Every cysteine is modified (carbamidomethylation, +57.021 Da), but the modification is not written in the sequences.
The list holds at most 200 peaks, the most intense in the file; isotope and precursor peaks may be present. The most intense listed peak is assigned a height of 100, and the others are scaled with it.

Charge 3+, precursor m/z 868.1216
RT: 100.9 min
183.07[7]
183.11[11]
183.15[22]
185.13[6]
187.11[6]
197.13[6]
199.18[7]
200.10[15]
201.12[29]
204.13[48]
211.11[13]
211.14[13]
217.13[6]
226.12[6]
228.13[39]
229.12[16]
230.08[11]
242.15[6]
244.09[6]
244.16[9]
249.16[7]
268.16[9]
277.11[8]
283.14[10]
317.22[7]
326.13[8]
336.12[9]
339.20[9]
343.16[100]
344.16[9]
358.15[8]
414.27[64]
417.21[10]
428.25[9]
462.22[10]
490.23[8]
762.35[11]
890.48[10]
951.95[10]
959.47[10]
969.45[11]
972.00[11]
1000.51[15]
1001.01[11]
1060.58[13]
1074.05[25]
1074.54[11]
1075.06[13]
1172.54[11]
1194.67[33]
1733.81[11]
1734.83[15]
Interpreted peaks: 204.13 is y2+, 317.22 is y3+, 414.27 is y4+, 1194.67 is y11+, 890.48 is y16++, 972.00 is y17++, 1000.51 is y18++, 1074.05 is y19++, 228.13 is b2+, 343.16 is b3+, 187.11 is y2-NH3+, 211.11 is b2-NH3+, 326.13 is b3-NH3+, 183.15 is int LP-CO, 197.13 is int VP, 201.12 is int DL-CO, 211.14 is int LP, 229.12 is int DL, 230.08 is int ND, 268.16 is int PIG, 336.12 is int GYD, 490.23 is int NDLF, 344.16 is b3+ isotope, 1001.01 is y18++ isotope, 1074.54 is y19++ isotope
Possible sequences:
1. LNDLFGYDLEEVPERGEVLPIGK 0.90
Elemental formula: C118H184N28O38
Error: +4.0 ppm
Backbone bonds with an ion: 10 of 22
Protein: 1-deoxy-D-xylulose-5-phosphate synthase (PANT1444_LOCUS1843, A0A7S0HD10)
Position in protein: 545-567
Neutral mass: 2601.343 Da
Order not shown by the fragments: L1-N2, D8-V12, P13-L19, G22-K23

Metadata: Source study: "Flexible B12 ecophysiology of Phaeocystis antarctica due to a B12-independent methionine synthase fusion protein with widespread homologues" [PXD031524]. Species: Phaeocystis antarctica. For digestion, trypsin was used. For these measurements the instrument was Q Exactive.